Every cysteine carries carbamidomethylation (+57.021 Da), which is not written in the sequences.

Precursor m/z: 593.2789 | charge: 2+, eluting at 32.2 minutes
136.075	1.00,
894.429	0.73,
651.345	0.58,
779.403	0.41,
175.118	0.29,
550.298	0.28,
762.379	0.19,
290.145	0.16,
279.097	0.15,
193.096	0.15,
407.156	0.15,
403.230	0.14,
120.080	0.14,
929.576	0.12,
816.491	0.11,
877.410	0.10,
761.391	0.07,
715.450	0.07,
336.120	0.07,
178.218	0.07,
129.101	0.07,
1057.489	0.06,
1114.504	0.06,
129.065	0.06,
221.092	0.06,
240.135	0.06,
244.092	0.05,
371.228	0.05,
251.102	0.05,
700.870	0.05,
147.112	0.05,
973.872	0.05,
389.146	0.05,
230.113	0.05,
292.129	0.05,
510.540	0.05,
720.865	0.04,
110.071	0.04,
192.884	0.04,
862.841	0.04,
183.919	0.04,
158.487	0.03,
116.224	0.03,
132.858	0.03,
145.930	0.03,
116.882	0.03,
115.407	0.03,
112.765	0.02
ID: AGYDQTFIDR
Confidence: secure, 99%
Runners-up: n/a
Monoisotopic mass: 1184.5462 Da
Precursor mass error: -2.5 ppm
Intensity explained: 82%
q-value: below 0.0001
Residues the ladder does not order: none
Annotation:
136.075: Imm-Y
894.429: y7
651.345: y5
779.403: y6
175.118: y1
550.298: y4
762.379: y6-NH3
290.145: y2
279.097: int YD
193.096: int GY-CO
407.156: b4
403.230: y3
120.080: Imm-F
877.410: y7-NH3
761.391: y6-H2O
336.120: int GYD
1057.489: y8
1114.504: y9
129.065: b2
221.092: int GY
244.092: int DQ
251.102: int YD-CO
389.146: b4-H2O
230.113: int QT
292.129: b3
Probably mixed in: EKLTSLNIIR, 2+, precursor 593.86. Ions: b3 371.228, y6 715.450, y7 816.491, y8 929.576

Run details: The origin of the sample is Flavobacterium johnsoniae UW101. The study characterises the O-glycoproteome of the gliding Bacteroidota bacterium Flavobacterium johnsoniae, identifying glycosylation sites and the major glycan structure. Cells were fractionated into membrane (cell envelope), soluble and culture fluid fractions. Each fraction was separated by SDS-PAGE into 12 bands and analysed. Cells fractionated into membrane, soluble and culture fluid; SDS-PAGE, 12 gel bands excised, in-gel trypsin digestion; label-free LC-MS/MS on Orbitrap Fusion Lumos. Sample conditions: strain: UW101; extract: SDS-PAGE gel bands, trypsin digest. The sample was digested using trypsin. Instrument for these spectra: Orbitrap Fusion Lumos.